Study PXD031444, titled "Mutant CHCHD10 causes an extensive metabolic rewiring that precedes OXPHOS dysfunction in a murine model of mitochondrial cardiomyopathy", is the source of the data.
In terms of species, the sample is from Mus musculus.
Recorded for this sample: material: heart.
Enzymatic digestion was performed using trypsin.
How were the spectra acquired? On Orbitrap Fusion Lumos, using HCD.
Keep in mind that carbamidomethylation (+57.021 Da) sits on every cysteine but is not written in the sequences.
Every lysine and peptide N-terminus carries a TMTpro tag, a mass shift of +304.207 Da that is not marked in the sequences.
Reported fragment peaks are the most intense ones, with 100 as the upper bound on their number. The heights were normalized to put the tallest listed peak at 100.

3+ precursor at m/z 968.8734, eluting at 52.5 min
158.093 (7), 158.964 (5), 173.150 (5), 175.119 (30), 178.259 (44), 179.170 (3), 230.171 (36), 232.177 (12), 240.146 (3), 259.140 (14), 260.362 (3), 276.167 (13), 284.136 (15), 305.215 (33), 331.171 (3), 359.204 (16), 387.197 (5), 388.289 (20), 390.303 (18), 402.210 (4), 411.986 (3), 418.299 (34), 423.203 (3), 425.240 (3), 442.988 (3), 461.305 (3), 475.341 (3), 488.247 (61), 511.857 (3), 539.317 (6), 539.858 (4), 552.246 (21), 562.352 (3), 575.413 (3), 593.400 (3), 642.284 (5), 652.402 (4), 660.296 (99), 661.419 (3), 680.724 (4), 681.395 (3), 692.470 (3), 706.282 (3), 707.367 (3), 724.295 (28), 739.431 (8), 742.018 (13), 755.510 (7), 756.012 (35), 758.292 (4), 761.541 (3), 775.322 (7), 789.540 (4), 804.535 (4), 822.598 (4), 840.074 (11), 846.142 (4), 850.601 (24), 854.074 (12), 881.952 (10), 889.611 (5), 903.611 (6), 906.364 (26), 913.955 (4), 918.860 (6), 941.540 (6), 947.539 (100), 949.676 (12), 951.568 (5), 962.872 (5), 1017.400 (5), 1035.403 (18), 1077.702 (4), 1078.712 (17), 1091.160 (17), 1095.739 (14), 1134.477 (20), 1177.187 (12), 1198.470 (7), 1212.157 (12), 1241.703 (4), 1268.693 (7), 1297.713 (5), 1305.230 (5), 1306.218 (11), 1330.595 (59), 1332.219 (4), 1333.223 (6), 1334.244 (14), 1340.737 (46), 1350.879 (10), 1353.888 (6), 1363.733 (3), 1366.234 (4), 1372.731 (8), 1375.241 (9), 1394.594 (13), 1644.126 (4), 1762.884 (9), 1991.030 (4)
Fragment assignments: 175.119 is y1, 276.167 is y2, 423.203 is y3, 552.246 is y4, 724.295 is y6, 1198.470 is y10, 1394.594 is y12, 913.955 is y13++, 418.299 is b1, 850.601 is b2, 949.676 is b3, 475.341 is b3++, 1078.712 is b4, 539.858 is b4++, 756.012 is b5++, 804.535 is b6++, 854.074 is b7++, 903.611 is b8++, 1091.160 is b11++, 1177.187 is b13++, 1241.703 is b14++, 158.093 is y1-NH3, 259.140 is y2-NH3, 359.204 is y3-CH4SO, 488.247 is y4-CH4SO, 660.296 is y6-CH4SO, 706.282 is y6-H2O, 775.322 is y7-CH4SO, 906.364 is y8-CH4SO, 1035.403 is y9-CH4SO, 1134.477 is y10-CH4SO, 1330.595 is y12-CH4SO, 881.952 is y13-CH4SO++, 1306.218 is b15-H2O++, 390.303 is a1, 822.598 is a2, 947.539 is p-CH4SO+++, 962.872 is p-H2O+++, 425.240 is internal PVVE, 661.419 is internal KVE, 305.215 is whole tag
Candidates:
1) IKVEKPVVEMDGDEM[Oxidation]TR | confident, 99%
Chemical formula: C107[13C]21H217N25[15N]6O39S2 | Matched intensity: 64% | Bonds covered: 13 of 16 | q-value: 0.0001 | Protein: Isocitrate dehydrogenase [NADP], mitochondrial (Idh2, P54071) | Residues: 44-60 | Stretches of unproven order: E9-D11, G12-D13